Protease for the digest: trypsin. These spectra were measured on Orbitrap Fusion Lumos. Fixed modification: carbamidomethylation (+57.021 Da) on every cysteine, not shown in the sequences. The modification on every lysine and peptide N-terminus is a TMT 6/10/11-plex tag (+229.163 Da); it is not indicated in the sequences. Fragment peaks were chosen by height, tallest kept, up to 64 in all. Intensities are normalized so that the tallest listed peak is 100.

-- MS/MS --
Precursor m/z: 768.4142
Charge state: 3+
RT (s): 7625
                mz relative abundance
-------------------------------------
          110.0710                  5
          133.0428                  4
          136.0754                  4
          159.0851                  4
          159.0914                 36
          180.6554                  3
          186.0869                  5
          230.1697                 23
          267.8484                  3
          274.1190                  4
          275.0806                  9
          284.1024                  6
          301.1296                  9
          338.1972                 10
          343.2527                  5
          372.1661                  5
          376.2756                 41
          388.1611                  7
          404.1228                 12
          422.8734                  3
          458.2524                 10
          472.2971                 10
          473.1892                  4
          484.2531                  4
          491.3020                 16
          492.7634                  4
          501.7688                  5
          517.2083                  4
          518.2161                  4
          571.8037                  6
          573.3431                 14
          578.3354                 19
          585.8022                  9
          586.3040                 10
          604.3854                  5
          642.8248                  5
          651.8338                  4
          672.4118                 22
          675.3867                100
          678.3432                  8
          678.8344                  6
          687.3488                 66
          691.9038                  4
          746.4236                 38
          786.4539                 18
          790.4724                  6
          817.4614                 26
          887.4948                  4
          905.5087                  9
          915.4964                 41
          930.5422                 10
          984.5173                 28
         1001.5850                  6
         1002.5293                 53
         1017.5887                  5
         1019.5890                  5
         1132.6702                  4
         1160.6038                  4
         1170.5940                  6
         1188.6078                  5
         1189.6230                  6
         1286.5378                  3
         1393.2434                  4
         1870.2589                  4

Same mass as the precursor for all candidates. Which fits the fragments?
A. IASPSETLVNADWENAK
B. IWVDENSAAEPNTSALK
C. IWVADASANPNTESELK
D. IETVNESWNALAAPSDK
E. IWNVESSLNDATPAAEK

Which one? D, IETVNESWNALAAPSDK. Matched b and y ions per candidate: 3 for A, 2 for B, 2 for C, 17 for D and 2 for E.

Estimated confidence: 99%
Annotated peaks: 376.2756 -> y1+, 491.3020 -> y2+, 578.3354 -> y3+, 675.3867 -> y4+, 338.1972 -> y4++, 746.4236 -> y5+, 817.4614 -> y6+, 930.5422 -> y7+, 1001.5850 -> y8+, 343.2527 -> b1+, 472.2971 -> b2+, 573.3431 -> b3+, 672.4118 -> b4+, 786.4539 -> b5+, 915.4964 -> b6+, 1002.5293 -> b7+, 1188.6078 -> b8+, 984.5173 -> b7-H2O+, 1170.5940 -> b8-H2O+, 186.0869 -> internal-NA, 274.1190 -> internal-SW, 301.1296 -> internal-WN, 372.1661 -> internal-WNA, 388.1611 -> internal-SWN, 159.0914 -> imm W, 230.1697 -> tag ion